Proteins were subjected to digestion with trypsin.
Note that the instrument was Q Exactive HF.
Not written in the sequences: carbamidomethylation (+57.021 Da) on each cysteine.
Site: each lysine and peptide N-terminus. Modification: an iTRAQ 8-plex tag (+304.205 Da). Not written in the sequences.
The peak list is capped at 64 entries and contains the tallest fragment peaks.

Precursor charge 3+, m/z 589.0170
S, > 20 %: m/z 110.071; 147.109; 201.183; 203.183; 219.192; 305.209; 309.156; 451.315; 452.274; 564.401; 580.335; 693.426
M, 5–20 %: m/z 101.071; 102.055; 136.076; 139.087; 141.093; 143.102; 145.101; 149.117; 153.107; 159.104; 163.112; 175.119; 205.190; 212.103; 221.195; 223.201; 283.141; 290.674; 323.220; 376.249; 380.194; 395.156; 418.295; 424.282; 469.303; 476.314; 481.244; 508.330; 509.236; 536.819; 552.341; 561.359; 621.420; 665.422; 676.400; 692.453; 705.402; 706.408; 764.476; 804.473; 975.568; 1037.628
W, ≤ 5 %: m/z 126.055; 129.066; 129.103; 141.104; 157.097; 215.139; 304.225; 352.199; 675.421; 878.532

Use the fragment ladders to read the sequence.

For the precursor at m/z 589.0170 in charge state 3+, the neutral mass is 1764.029 Da.

Here is the y series, read from the C-terminus and starting from water plus a proton (19.018):
y1 451.315: +432.297 = K(+304.21)
y2 564.401: +113.086 = L/I
y4 764.476: +200.075 = a gap consistent with A + E
y5 878.532: +114.056 = N
y6 975.568: +97.036 = P
The gap from the last y ion to the whole peptide (MH+) is 789.47, which corresponds to an unassigned stretch

Here is the b series, read from the N-terminus and starting from a proton (1.007):
b1 452.274: +451.267 = F with the terminal +304.21
b2 580.335: +128.061 = Q
b3 693.426: +113.091 = L/I

The complement of y 975.568 lies 97.05 from b 693.426: P

Result: FQLPPN[200.075]LK, incomplete where a mass is shown. Leu and Ile weigh the same, so both are written L.

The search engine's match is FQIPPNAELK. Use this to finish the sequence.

- AE: calculated 200.080, observed 200.075
Peptide mass: 1764.040 Da (calculated).

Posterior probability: 0.99
Annotated peaks: 451.32 y1; 564.40 y2; 764.48 y4; 878.53 y5; 975.57 y6; 536.82 y7++; 452.27 b1; 580.34 b2; 693.43 b3; 675.42 b3-H2O; 676.40 b3-NH3; 424.28 a1; 552.34 a2; 665.42 a3; 283.14 int(PNA); 309.16 int(PPN); 509.24 int(PPNAE); 101.07 imm Q; 102.06 imm E; 305.21 cleaved tag